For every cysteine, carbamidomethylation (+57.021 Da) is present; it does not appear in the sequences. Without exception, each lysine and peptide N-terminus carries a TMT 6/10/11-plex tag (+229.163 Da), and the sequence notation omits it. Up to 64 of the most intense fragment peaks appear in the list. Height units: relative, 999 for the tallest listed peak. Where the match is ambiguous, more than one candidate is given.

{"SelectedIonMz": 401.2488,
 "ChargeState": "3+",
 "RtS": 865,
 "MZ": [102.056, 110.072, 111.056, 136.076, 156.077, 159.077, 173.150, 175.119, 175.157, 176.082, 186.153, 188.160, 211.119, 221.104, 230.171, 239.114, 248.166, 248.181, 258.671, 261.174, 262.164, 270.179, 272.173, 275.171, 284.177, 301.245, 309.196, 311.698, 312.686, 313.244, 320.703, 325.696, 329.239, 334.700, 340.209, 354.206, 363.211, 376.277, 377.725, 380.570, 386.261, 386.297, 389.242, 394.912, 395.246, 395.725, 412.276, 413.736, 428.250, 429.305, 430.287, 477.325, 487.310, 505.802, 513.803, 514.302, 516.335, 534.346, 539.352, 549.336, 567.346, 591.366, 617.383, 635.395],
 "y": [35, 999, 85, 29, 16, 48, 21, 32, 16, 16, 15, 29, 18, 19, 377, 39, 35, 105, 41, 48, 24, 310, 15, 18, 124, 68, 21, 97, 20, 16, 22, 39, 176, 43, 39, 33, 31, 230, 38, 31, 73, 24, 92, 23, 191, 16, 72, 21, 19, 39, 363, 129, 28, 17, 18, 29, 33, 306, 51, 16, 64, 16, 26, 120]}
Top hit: VTHTGTK
ID confidence: near certain, 99%
Other candidates: none
Modifications: only the fixed ones; Calculated monoisotopic mass: 1200.7232 Da; From protein: Beta-2-microglobulin (LOC100698172, A0A669DSU8); Position in protein: 145-151; Species: Oreochromis niloticus; Order not shown by the fragments: none
Ion assignments: Imm-H at 110.072 | int TG at 159.077 | int TH-CO at 211.119 | int TH-H2O at 221.104 | tag ion at 230.171 | int TH at 239.114 | y_3-H2O++ at 258.671 | b_3-H2O++ at 275.171 | b_3++ at 284.177 | a_1 at 301.245 | y_4-H2O++ at 309.196 | b_4-H2O++ at 325.696 | b_1 at 329.239 | b_4++ at 334.700 | b_5-H2O++ at 354.206 | b_5++ at 363.211 | y_1 at 376.277 | y_5-H2O++ at 377.725 | parent-H2O+++ at 395.246 | b_2-H2O at 412.276 | b_6++ at 413.736 | y_6-H2O++ at 428.250 | b_2 at 430.287 | y_2 at 477.325 | y_3-H2O at 516.335 | y_3 at 534.346 | a_3 at 539.352 | b_3-H2O at 549.336 | b_3 at 567.346 | y_4-H2O at 617.383 | y_4 at 635.395

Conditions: The sample originates from Oreochromis niloticus niloticus. The sample: fraction: 5. Enzyme: trypsin. Acquired on Q Exactive with HCD.